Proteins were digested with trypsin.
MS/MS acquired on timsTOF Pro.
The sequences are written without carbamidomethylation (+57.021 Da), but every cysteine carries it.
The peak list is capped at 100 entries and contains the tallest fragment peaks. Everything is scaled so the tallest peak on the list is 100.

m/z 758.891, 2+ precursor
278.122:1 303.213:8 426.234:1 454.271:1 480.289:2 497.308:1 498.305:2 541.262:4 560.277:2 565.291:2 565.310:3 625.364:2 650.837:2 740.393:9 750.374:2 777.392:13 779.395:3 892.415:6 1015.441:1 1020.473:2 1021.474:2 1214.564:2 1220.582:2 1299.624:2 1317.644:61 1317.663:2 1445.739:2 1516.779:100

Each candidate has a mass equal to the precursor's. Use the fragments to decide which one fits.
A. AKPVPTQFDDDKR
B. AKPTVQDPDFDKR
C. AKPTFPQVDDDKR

Best fit: B
Match counts for b and y ions: 5 for A, 13 for B and 6 for C.

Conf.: 0.99
Peak annotations: 303.213 (y2); 426.234 (internal PTVQ); 480.289 (b5-17); 497.308 (b5); 541.262 (b10-18^2); 560.277 (y9^2); 565.310 (y4); 625.364 (b6); 740.393 (b7); 750.374 (precursor-17^2); 777.392 (y6); 892.415 (y7); 1020.473 (y8); 1021.474 (y8 13C); 1214.564 (b11); 1220.582 (y10); 1299.624 (y11-18); 1317.644 (y11); 1445.739 (y12); 1516.779 (precursor)